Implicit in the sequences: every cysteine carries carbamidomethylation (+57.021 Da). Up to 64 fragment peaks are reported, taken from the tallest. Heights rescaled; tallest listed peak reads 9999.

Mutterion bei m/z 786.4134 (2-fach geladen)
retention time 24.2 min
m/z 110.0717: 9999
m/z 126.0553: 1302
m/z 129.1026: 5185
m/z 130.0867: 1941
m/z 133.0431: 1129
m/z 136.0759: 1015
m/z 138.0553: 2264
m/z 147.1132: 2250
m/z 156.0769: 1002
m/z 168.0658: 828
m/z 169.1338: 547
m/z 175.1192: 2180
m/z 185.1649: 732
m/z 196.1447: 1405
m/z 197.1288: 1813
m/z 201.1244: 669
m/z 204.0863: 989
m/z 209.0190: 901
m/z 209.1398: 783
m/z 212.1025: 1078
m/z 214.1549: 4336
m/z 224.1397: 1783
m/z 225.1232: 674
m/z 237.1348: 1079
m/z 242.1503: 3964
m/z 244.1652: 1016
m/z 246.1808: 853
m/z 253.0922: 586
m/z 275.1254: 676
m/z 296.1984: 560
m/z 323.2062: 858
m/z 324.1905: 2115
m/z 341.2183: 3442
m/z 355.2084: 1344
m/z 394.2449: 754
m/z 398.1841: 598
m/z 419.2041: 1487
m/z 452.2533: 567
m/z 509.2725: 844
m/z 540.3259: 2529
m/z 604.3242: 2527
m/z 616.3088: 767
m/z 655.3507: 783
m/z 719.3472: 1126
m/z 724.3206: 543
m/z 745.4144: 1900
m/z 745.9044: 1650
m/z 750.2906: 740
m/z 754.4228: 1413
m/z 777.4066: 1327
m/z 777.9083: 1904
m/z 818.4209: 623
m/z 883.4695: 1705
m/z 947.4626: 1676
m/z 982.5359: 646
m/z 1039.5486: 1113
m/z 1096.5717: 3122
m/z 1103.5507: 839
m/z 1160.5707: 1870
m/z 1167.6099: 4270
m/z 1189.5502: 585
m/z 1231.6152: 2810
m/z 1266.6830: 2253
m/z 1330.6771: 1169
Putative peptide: QLVAGGVEVDGKPM(ox)R
How sure: near certain, 99%
Could also be: none found
Modifications: oxidation on M14
Molecular formula: C66H114N20O22S
Calculated monoisotopic mass: 1570.8137 Da
Explained intensity: 56%
Bond coverage: 10 of 14
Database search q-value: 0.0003
Species: Trichuris suis
Residues the ladder does not order: Q1-L2, G6-V7, G11-K12, P13-M14
Annotated peaks: 214.15 a_2; 1167.61 y_12-CH4SO; 242.15 b_2; 341.22 b_3; 1096.57 y_11-CH4SO; 1231.62 y_12; 540.33 y_5-CH4SO; 604.32 y_5; 1266.68 y_13-CH4SO; 175.12 y_1; 324.19 b_3-NH3; 777.91 precursor-NH3²⁺; 1160.57 y_11; 224.14 b_2-H2O; 883.47 y_8-CH4SO; 947.46 y_8; 419.20 y_3; 754.42 y_7-CH4SO; 355.21 y_3-CH4SO; 777.41 precursor-H2O²⁺; 1330.68 y_13; 719.35 y_6; 1039.55 y_10-CH4SO; 323.21 b_3-H2O; 509.27 b_6-NH3; 1103.55 y_10; 655.35 y_6-CH4SO; 616.31 y_12²⁺; 394.24 b_4-H2O; 225.12 b_2-NH3; 982.54 y_9-CH4SO; 818.42 y_7; 452.25 b_5-NH3

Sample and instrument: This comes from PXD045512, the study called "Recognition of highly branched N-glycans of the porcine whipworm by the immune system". The sample originates from Trichuris suis. The proteins had been digested by trypsin. The mass spectrometer was Q Exactive.